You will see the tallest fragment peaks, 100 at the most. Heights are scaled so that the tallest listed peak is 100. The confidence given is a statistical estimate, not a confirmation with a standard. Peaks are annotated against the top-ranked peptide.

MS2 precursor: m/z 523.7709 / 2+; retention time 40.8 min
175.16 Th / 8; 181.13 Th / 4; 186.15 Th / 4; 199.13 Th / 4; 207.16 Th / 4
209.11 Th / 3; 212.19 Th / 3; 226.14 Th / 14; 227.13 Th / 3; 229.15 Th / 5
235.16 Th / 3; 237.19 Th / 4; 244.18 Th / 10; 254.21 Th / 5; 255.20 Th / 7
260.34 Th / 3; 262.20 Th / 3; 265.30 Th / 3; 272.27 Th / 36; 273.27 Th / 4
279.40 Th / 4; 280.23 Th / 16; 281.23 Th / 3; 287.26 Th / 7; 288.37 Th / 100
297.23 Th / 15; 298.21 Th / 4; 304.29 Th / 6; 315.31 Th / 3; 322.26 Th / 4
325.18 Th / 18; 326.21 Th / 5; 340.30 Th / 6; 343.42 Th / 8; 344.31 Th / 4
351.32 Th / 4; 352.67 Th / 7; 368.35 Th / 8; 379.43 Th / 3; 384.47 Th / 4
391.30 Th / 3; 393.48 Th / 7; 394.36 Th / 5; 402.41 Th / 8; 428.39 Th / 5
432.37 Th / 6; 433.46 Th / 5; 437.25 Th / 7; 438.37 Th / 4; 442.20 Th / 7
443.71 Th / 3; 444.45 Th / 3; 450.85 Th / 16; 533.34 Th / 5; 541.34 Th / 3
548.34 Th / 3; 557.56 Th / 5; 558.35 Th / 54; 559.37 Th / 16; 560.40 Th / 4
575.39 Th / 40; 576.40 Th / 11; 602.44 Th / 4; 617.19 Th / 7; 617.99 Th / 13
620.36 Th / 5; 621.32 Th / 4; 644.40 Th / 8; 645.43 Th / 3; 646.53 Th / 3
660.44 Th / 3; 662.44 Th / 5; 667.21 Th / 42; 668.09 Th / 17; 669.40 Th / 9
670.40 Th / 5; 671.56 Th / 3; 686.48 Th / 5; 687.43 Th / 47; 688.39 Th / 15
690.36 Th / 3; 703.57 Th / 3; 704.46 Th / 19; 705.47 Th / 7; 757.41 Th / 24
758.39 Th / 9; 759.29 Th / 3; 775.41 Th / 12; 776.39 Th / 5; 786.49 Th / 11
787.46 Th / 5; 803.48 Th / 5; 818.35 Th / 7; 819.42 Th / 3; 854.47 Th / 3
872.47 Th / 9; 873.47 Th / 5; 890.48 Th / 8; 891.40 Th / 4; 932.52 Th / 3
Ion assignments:
m/z 175.16: y1
m/z 226.14: b2-H2O
m/z 244.18: b2
m/z 254.21: y2-H2O
m/z 255.20: y2-NH3
m/z 272.27: y2
m/z 288.37: y4^2
m/z 315.31: a3
m/z 325.18: b3-H2O
m/z 402.41: y6^2
m/z 428.39: y3
m/z 558.35: y4-NH3
m/z 559.37: y4-NH3 isotope
m/z 575.39: y4
m/z 576.40: y4 isotope
m/z 686.48: y5-H2O
m/z 687.43: y5-NH3
m/z 688.39: y5-NH3 isotope
m/z 704.46: y5
m/z 705.47: y5 isotope
m/z 757.41: b6-H2O
m/z 775.41: b6
m/z 776.39: b6 isotope
m/z 786.49: y6-NH3
m/z 787.46: y6-NH3 isotope
m/z 803.48: y6
m/z 854.47: b7-H2O
m/z 872.47: b7
m/z 873.47: b7 isotope
Hits: {"ENVEFRPR": "99%"}
Elemental formula: C45H71N15O14
Monoisotopic mass: 1045.5305 Da
Precursor error: -3.1 ppm
Matched intensity: 55%
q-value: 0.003
From protein: Uncharacterized protein (B9G79_05660, A0A1Z3N6I4)
Species: Bdellovibrio bacteriovorus
Order taken from the database: E1-N2

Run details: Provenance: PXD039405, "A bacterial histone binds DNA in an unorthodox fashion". Sample details: organism: Bdellovibrio bacteriovorus; material: cells; extract: sucrose gradient top fraction (soluble cytosolic proteins); method: LTQ Orbitrap Velos, CID, 120 min stepped gradient. Peptides were generated by digestion with trypsin. Fragmentation mode: CID. Fragment tolerance: 0.5 m/z.